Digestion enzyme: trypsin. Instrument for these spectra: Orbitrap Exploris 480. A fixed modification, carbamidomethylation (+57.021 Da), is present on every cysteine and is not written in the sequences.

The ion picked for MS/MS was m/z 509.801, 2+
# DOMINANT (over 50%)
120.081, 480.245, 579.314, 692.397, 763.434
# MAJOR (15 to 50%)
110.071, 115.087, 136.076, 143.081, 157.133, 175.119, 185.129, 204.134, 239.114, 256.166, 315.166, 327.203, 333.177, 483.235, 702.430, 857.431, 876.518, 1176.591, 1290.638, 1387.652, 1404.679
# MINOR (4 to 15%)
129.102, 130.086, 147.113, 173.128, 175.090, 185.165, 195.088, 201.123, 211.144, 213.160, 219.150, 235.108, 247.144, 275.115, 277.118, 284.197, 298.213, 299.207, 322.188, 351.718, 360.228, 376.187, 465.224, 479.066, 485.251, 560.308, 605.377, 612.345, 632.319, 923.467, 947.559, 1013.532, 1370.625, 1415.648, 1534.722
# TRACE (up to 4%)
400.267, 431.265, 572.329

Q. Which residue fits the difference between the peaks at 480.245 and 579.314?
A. A residue mass of 99.068, that of valine (V), matches the observed gap of 99.069.

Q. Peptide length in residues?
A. The peptide has 10 residues.

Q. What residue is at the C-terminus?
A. Lysine, written K.

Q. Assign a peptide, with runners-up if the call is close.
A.
#1 AALAIVFEGK	0.99

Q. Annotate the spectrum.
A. 147.11 y1; 204.13 y2; 333.18 y3; 480.25 y4; 579.31 y5; 692.40 y6; 763.43 y7; 876.52 y8; 947.56 y9; 143.08 b2; 256.17 b3; 327.20 b4; 129.10 y1-H2O; 130.09 y1-NH3; 315.17 y3-H2O; 115.09 a2; 299.21 a4; 157.13 int AL-CO; 185.13 int AL; 185.17 int IV-CO; 213.16 int IV; 219.15 int VF-CO; 247.14 int VF; 277.12 int FE; 284.20 int AIV; 298.21 int LAI; 360.23 int IVF; 376.19 int VFE; 431.27 int AIVF; 120.08 immonium F
Another precursor seems to contribute: HTPFFNNYRPQFYFR, 4+, precursor 509.25. Ions: 175.12 y1; 239.11 b2; 322.19 y2; 483.24 b4; 485.25 y3; 632.32 y4; 857.43 y6; 1013.53 y7; 1176.59 y8; 1290.64 y9; 1404.68 y10